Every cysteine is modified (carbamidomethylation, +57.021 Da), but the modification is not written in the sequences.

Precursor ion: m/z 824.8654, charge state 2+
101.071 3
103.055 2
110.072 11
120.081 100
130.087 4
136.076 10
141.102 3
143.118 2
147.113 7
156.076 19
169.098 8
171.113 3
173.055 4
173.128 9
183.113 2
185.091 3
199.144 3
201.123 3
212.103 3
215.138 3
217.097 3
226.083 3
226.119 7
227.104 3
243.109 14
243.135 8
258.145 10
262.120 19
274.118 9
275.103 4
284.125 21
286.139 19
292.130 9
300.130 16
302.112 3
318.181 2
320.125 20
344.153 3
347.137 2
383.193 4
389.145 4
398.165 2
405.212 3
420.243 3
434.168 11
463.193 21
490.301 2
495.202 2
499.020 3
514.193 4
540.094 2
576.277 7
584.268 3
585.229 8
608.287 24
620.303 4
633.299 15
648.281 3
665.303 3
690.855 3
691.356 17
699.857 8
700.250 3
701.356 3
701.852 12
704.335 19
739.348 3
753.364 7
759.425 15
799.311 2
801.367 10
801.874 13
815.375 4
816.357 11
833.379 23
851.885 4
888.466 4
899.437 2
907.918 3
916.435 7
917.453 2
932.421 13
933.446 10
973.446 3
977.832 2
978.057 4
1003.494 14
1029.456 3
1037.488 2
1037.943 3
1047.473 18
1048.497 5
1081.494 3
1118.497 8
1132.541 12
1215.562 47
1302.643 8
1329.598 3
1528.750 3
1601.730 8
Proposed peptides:
* DGFNPADVEAGLYGSH	0.99
Modifications: none; Monoisotopic mass: 1647.7165 Da; Protein match: Methanethiol oxidase (SELENBP1, Q13228); Residues: 212-227; Measured neutral mass: 1647.716 Da; Residues whose order the peaks leave open: D1-G2, P5-A6, D7-V8
Fragment matches: imm. H (110.072), imm. F (120.081), imm. Y (136.076), internal PA-CO (141.102), internal GL-CO (143.118), y1 (156.076), internal PA (169.098), internal GL (171.113), b2 (173.055), internal NP (212.103), y2 (243.109), internal FN (262.120), internal PAD (284.125), internal ADV (286.139), a3 (292.130), y3 (300.130), b3-H2O (302.112), b3 (320.125), internal PADV (383.193), internal NPAD (398.165), internal AGLY (405.212), b4 (434.168), y4 (463.193), b5-NH3 (514.193), y5 (576.277), b6-NH3 (585.229), y12²⁺ (608.287), y6 (633.299), y13²⁺ (665.303), b7-NH3 (700.250), y7 (704.335), y8-H2O (815.375), b8 (816.357), y8 (833.379), y10-H2O (1029.456), y10 (1047.473), y12 (1215.562), y13 (1329.598)

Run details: The sample comes from Homo sapiens. Recorded for this sample: method: Q Exactive, LC-MS/MS. Fragmentation technique: HCD.